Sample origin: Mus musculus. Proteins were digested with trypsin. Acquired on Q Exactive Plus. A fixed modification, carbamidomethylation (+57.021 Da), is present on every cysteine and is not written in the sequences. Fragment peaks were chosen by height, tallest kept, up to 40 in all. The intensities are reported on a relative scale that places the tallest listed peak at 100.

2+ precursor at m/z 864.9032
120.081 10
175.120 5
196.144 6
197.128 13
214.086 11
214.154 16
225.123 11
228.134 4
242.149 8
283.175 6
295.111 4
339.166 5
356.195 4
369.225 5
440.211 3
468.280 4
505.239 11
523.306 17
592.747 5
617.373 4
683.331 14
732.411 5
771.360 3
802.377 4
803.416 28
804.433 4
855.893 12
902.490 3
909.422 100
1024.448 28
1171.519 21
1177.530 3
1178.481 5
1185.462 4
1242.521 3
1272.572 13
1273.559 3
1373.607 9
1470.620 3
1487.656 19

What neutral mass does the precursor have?
Evaluating 2 × (m/z − 1.00728) gives 1727.792 Da.

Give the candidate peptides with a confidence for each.
QLNTTFDPECPGPPR
Chance of being right: 99%

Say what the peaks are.
m/z 175.120: y1
m/z 369.225: y3
m/z 523.306: y5
m/z 683.331: y6
m/z 909.422: y8
m/z 1024.448: y9
m/z 1171.519: y10
m/z 1272.572: y11
m/z 1373.607: y12
m/z 1487.656: y13
m/z 242.149: b2
m/z 356.195: b3
m/z 1470.620: y13-NH3
m/z 225.123: b2-NH3
m/z 339.166: b3-NH3
m/z 440.211: b4-NH3
m/z 802.377: b7-H2O
m/z 214.154: a2
m/z 855.893: precursor-H2O++
m/z 228.134: int LN
m/z 120.081: F immonium